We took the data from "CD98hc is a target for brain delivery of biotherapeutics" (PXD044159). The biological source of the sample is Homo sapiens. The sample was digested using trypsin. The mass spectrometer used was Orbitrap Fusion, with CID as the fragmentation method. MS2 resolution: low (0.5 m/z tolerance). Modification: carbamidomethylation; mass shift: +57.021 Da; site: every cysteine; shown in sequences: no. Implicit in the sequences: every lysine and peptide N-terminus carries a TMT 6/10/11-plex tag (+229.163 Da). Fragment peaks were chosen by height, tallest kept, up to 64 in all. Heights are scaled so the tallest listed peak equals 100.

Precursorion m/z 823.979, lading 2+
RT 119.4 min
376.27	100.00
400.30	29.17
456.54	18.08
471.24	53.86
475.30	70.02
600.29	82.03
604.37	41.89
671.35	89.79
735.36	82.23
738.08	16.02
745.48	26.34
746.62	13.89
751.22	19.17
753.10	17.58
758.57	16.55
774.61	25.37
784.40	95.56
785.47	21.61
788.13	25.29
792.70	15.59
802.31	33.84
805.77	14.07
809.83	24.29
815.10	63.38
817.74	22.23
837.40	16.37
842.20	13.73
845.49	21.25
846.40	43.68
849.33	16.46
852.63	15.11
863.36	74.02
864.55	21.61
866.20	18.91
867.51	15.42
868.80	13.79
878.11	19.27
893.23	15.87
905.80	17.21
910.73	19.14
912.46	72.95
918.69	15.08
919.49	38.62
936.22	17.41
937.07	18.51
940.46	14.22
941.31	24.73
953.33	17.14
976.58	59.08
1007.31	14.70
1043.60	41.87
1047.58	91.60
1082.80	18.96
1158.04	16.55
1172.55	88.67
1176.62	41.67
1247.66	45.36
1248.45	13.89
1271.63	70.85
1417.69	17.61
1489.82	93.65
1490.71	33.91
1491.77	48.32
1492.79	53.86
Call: GLAEALQMEVK (confidence 99%)
PTMs: only the fixed ones
Molecular formula: C67[13C]8H129N15[15N]2O21S
Calculated mass: 1645.9479 Da
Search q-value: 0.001
Measured neutral mass: 1645.943 Da
Fragment assignments:
- 376.27: y1
- 400.30: b2
- 471.24: b3
- 475.30: y2
- 600.29: b4
- 604.37: y3
- 671.35: b5
- 735.36: y4
- 784.40: b6
- 785.47: b6 isotope
- 815.10: precursor-H2O^2
- 863.36: y5
- 864.55: y5 isotope
- 912.46: b7
- 976.58: y6
- 1043.60: b8
- 1047.58: y7
- 1172.55: b9
- 1176.62: y8
- 1247.66: y9
- 1271.63: b10